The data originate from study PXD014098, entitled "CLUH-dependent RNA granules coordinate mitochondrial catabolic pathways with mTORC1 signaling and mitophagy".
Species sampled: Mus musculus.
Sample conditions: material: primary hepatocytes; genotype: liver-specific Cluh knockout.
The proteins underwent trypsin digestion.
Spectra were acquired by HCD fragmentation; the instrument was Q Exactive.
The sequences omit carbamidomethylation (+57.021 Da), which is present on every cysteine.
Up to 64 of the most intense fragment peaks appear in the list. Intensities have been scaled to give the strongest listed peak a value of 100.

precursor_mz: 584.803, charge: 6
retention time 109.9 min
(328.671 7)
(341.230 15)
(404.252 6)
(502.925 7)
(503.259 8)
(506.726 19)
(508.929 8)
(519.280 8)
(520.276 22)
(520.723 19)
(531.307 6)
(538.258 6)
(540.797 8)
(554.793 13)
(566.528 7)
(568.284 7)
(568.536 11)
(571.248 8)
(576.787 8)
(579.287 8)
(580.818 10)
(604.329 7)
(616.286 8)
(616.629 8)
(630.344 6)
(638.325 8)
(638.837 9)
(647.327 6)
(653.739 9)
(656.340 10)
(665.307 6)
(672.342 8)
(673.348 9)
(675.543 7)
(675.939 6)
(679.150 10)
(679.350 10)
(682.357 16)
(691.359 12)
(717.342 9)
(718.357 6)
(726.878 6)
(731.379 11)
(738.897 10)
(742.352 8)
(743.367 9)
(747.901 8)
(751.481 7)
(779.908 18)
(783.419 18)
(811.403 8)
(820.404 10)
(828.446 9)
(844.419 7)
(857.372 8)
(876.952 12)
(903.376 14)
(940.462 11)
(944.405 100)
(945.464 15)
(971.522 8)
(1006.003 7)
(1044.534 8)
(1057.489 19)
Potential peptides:
- IQDAHRLHHVSSLAWLDEHTLVTTSHDASVK (confidence 99%)
Modifications: none
Elemental formula: C153H239N47O48
Monoisotopic mass: 3502.7706 Da
Backbone bonds with an ion: 16 of 30
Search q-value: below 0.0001
From protein: WD repeat-containing protein 1 (Wdr1, O88342)
Location: 570-600
Assignments:
y4: 404.252
y5: 519.280
y6: 656.340
y6++: 328.671
y7: 743.367
y8: 844.419
y9: 945.464
y10: 1044.534
y14+++: 508.929
y15++: 820.404
y16++: 876.952
b8: 971.522
b9++: 554.793
b10++: 604.329
b12++: 691.359
b13++: 747.901
b14++: 783.419
y6-H2O: 638.325
y15-H2O++: 811.403
b11-H2O++: 638.837
b12-H2O++: 682.357
b13-H2O++: 738.897